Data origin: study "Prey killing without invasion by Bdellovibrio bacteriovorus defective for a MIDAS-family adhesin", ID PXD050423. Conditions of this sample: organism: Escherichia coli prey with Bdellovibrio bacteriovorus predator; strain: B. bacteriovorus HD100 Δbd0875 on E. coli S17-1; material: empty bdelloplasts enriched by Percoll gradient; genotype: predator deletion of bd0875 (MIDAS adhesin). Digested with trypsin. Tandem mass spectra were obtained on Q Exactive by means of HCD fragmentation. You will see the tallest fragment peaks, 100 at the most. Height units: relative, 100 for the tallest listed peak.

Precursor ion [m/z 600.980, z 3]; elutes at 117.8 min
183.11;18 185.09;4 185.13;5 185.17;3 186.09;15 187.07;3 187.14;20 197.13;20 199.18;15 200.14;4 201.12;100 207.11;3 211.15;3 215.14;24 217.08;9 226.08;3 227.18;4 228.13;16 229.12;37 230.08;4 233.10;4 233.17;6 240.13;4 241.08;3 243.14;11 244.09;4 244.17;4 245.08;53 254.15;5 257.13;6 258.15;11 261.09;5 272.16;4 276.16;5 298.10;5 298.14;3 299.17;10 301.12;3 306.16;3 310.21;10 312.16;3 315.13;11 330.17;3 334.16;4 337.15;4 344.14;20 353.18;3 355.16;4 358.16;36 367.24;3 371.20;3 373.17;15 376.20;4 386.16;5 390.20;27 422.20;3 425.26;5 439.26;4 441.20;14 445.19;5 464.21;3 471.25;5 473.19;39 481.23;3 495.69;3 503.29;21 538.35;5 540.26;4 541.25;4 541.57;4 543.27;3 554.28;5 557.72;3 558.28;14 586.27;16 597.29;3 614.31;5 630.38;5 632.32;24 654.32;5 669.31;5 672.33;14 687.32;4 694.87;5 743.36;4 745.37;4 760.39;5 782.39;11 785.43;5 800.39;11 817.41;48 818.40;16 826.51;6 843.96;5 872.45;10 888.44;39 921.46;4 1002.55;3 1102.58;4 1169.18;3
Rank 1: DLDEIITIAGQELNEK (very strong)
Molecular formula: C77H129N19O30
Theoretical neutral mass: 1799.9153 Da
Matched intensity: 70%
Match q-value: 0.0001
Order not shown by the fragments: D1-L2, T7-I8, E15-K16
Labelled peaks:
mz,ion
185.13,internal IA
186.09,internal GQ
187.14,internal IT-28
197.13,internal IT-18
199.18,internal II-28
200.14,internal LN-28
201.12,a2
215.14,internal IT
217.08,internal DE-28
226.08,internal NE-18
227.18,internal II
228.13,internal LN
229.12,b2
243.14,y4-18(2+)
244.09,internal NE
245.08,internal DE
257.13,internal AGQ
258.15,y2-18
276.16,y2
315.13,internal GQE
344.14,b3
353.18,internal QEL-18
358.16,internal LDE
371.20,internal QEL
373.17,y3-17
390.20,y3
445.19,a4
473.19,b4
503.29,y4
543.27,y10-17(2+)
558.28,a5
586.27,b5
614.31,y5-18
632.32,y5
743.36,y6-17
760.39,y6
782.39,b7-18
817.41,y7
888.44,y8
1102.58,y10